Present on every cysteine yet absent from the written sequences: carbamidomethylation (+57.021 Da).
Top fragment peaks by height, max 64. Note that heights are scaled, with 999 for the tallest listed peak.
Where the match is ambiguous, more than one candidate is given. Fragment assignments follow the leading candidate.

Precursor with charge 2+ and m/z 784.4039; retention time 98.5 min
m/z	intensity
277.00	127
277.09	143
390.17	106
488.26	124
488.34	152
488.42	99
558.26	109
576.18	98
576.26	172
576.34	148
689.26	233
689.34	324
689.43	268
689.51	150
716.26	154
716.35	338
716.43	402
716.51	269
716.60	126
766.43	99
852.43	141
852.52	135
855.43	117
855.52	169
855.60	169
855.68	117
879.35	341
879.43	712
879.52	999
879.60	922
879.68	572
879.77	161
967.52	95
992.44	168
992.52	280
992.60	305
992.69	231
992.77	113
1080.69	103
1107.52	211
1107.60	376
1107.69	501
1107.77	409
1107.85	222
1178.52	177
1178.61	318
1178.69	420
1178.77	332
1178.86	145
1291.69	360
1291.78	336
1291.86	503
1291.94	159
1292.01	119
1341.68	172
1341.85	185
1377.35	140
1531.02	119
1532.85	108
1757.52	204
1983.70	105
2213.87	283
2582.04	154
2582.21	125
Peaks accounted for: 488.34 (y(4)), 716.43 (y(6)), 879.52 (y(7)), 992.60 (y(8)), 1107.69 (y(9)), 1178.69 (y(10)), 1291.86 (y(11)), 277.09 (b(2)), 390.17 (b(3)), 576.26 (b(5)), 689.34 (b(6)), 852.43 (b(7)), 967.52 (b(8)), 1080.69 (b(9)), 558.26 (b(5)-H2O)
Call: FEIADIYDLNNLK [99%]
Modifications: none
Molecular formula: C72H110N16O23
Monoisotopic mass: 1566.7930 Da
Precursor mass error: +0.2 ppm
Matched intensity: 29%
Bonds covered: 8 of 12
Protein match: Phenylalanine--tRNA ligase beta subunit (pheT, Q6MT18)
Position in protein: 573-585
Cleavage: one end was not made by the enzyme

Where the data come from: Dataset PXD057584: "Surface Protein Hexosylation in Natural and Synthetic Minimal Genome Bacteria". Species listed for the study: Mycoplasmoides genitalium G37 and Mycoplasma mycoides subsp. capri str. GM12. The sample: strain: JCVI-Syn3A; material: membrane-enriched cell fraction; genotype: synthetic minimal genome; medium: SP4 medium with 3 mg/mL maltose; time: stationary phase; extract: trypsin/Lys-C digest, C18 cleanup. Digestion enzyme: trypsin. Measured on LTQ Orbitrap Velos Pro. Low-resolution MS/MS; allow 0.5 m/z on fragment masses.